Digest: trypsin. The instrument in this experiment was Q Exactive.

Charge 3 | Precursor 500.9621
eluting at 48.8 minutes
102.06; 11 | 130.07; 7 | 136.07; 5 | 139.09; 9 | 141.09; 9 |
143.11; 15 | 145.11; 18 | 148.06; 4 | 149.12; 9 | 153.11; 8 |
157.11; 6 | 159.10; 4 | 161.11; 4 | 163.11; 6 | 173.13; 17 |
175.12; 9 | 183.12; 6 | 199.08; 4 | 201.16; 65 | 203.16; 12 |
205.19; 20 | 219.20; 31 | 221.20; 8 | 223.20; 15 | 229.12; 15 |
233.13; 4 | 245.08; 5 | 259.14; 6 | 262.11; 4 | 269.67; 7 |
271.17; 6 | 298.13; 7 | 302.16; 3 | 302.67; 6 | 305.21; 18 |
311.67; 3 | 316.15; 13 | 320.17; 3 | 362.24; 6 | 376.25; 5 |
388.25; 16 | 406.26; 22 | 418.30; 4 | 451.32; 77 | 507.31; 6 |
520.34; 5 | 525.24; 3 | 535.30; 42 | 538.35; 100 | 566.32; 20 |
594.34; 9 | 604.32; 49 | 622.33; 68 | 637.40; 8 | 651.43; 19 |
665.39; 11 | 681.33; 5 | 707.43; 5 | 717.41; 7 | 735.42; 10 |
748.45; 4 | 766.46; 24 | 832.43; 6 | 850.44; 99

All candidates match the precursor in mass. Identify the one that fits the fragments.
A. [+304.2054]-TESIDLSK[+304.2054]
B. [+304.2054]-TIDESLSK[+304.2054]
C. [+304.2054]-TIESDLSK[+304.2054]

Choose A, [+304.2054]-TESIDLSK[+304.2054]. b and y ions matched: 9 for A, 5 for B and 7 for C.

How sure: 99%
Peak identities:
229.12 internal ID
305.21 cleaved tag
316.15 internal SID
406.26 b1
451.32 y1
520.34 y2-18
535.30 b2
538.35 y2
594.34 a3
604.32 b3-18
622.33 b3
651.43 y3
717.41 b4-18
735.42 b4
748.45 y4-18
766.46 y4
832.43 b5-18
850.44 b5